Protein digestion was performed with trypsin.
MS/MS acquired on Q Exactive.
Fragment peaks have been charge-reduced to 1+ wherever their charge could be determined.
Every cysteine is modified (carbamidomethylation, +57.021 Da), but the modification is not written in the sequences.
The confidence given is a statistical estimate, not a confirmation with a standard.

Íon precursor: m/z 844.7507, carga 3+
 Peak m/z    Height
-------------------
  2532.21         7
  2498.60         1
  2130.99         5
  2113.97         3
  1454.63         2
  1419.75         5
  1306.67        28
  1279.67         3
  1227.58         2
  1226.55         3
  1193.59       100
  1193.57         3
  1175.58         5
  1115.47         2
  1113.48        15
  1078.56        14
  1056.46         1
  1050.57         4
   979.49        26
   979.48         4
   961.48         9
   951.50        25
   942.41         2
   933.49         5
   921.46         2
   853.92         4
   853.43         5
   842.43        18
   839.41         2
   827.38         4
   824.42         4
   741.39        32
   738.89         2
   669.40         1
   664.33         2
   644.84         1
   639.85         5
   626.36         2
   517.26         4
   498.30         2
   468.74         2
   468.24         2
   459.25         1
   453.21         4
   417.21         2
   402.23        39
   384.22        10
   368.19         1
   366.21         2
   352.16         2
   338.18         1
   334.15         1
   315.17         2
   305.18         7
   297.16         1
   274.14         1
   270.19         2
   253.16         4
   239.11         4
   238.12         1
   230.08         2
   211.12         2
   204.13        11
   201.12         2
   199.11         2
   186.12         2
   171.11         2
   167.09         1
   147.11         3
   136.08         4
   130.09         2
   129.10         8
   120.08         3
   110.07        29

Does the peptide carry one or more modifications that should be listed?
No, nothing to report.

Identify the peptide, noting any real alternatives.
* LRDIQDTHVDLLGNDYFDPTGK - very strong, 99%

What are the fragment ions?
immonium H = 110.07 | immonium F = 120.08 | y1-H2O = 129.10 | y1-NH3 = 130.09 | immonium Y = 136.08 | y1 = 147.11 | LG internal = 171.11 | y2-H2O = 186.12 | PT internal = 199.11 | y2 = 204.13 | TH-CO internal = 211.12 | ND internal = 230.08 | TH internal = 239.11 | b2-NH3 = 253.16 | b2 = 270.19 | y3 = 305.18 | THV internal = 338.18 | HVD internal = 352.16 | b3-NH3 = 368.19 | y4-H2O = 384.22 | y4 = 402.23 | DTHV internal = 453.21 | b4 = 498.30 | y5 = 517.26 | b5 = 626.36 | b11-H2O²⁺ = 644.84 | y6 = 664.33 | b13²⁺ = 738.89 | b6 = 741.39 | b7-H2O = 824.42 | y7 = 827.38 | b7 = 842.43 | b15²⁺ = 853.43 | y8 = 942.41 | a8 = 951.50 | b8-H2O = 961.48 | b8 = 979.49 | a9 = 1050.57 | y9 = 1056.46 | b9 = 1078.56 | y10 = 1113.48 | b10-H2O = 1175.58 | b21²⁺ = 1193.57 | b10 = 1193.59 | y11 = 1226.55 | b11 = 1306.67 | b12 = 1419.75 | b18-NH3 = 2113.97 | b18 = 2130.99

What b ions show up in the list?
b2, b4, b5, b6, b7, b8, b9, b10, b11, b12, b13, b15, b18 and b21.

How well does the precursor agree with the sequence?
Error +0.4 ppm vs. calculated m/z 844.7504.

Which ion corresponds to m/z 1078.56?
m/z: 1078.56 | Ion: b9 | Description: the first 9 residues (LRDIQDTHV), charge 1+

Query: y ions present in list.
y1, y2, y3, y4, y5, y6, y7, y8, y9, y10 and y11.